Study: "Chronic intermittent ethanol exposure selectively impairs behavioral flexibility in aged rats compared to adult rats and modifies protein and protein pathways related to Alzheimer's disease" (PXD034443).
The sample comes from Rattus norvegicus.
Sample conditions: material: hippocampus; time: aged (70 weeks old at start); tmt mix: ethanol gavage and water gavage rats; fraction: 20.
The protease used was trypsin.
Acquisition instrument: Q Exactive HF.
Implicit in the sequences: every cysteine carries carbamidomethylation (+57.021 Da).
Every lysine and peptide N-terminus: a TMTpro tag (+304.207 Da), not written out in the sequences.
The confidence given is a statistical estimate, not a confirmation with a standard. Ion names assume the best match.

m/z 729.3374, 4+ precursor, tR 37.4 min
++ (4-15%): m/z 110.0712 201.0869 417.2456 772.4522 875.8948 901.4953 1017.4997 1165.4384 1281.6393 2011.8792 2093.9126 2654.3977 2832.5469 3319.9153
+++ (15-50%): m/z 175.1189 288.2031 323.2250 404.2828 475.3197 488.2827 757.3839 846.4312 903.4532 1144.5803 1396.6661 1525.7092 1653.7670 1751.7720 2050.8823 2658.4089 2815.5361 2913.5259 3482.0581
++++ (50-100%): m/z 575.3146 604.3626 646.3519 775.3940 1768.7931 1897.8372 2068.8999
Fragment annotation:
  175.1189 y1
  288.2031 y2
  417.2456 y3
  488.2827 y4
  575.3146 y5
  646.3519 y6
  775.3940 y7
  846.4312 y8
  903.4532 y9
  1017.4997 y10
  404.2828 b1
  475.3197 b2
  604.3626 b3
  772.4522 b5
  901.4953 b6
  1144.5803 b8
  1281.6393 b9
  1396.6661 b10
  1525.7092 b11
  1653.7670 b12
  1768.7931 b13
  1897.8372 b14
  2011.8792 b15
  2068.8999 b16
  757.3839 y7-18
  1751.7720 b13-17
  875.8948 b13-18(2+)
  2050.8823 b16-18
  201.0869 internal AE
  110.0712 immonium H
Peptide call: VAEPAENEHDEQDENGAEASAELR, probability 0.99
Mods: only the fixed ones
Matched intensity: 85%
Bonds covered: 21 of 23
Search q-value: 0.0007
Protein: Moesin (Msn, O35763)
Observed mass: 2913.320 Da
Specificity: one end was not made by the enzyme